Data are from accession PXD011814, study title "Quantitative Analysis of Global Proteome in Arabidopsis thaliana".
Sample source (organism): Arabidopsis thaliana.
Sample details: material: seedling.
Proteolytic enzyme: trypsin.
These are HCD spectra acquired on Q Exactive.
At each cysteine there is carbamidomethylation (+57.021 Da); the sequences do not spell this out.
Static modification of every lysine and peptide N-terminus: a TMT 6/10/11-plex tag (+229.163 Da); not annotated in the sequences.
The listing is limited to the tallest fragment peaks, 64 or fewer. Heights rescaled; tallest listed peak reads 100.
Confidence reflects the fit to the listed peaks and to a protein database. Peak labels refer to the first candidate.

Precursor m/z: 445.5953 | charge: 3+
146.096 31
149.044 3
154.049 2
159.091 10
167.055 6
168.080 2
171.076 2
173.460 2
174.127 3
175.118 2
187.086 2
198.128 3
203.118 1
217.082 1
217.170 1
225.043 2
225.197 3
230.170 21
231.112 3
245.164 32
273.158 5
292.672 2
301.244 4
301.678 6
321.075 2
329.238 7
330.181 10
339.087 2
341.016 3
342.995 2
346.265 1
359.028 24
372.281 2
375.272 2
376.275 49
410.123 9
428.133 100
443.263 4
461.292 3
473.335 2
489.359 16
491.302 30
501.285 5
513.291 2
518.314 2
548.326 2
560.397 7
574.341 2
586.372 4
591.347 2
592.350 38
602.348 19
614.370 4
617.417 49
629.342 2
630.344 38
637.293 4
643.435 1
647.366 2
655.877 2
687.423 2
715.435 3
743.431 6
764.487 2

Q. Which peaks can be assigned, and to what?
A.
376.275  y1
491.302  y2
592.350  y3
329.238  b1
630.344  b3
743.431  b4
574.341  y3-H2O
687.423  y4-H2O
301.244  a1
602.348  a3
715.435  a4
159.091  imm(W)
230.170  whole tag

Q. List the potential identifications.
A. VDWLTDK
P(correct): 0.95

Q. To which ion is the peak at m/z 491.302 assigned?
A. At m/z 491.302 the ion is y2, which denotes the last 2 residues (DK), charge 1+.

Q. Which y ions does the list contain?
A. y1, y2 and y3.

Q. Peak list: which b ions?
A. b1, b3 and b4.